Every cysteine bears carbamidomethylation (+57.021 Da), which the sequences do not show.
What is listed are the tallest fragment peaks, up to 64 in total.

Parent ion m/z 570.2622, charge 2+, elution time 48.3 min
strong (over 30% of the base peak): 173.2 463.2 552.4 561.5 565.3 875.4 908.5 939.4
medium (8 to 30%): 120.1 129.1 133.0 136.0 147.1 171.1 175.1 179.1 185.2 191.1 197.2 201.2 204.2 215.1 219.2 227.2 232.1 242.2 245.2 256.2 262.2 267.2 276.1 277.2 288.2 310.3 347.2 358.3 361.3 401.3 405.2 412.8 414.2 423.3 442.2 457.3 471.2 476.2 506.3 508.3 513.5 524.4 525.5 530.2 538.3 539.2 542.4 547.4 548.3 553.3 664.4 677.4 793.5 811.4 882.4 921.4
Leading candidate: ACDEVGFVSR
Probability correct: 0.99
Molecular formula: C47H74N14O17S | Calculated mass: 1138.5077 Da | Error: +1.9 ppm | Share of listed intensity explained: 33% | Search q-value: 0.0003 | Precursor neutral mass: 1138.510 Da | Order not shown by the fragments: A1-C2
Peak identities:
  175.1 y1
  262.2 y2
  361.3 y3
  508.3 y4
  565.3 y5
  664.4 y6
  793.5 y7
  908.5 y8
  232.1 b2
  347.2 b3
  476.2 b4
  245.2 y2-NH3
  548.3 y5-NH3
  204.2 a2
  561.5 precursor-H2O²⁺
  120.1 imm. F

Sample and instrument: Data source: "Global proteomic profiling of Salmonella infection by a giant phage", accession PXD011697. Sample: Salmonella phage SPN3US. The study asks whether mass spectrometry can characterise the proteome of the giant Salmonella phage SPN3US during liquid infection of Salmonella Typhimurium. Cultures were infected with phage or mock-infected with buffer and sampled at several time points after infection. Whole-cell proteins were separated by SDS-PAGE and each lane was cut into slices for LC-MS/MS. Sample details: material: cells; medium: M9CA medium with glucose. For digestion, trypsin was used. Spectrometer: Orbitrap Fusion Lumos. Expect fragment mass errors of up to 0.5 m/z.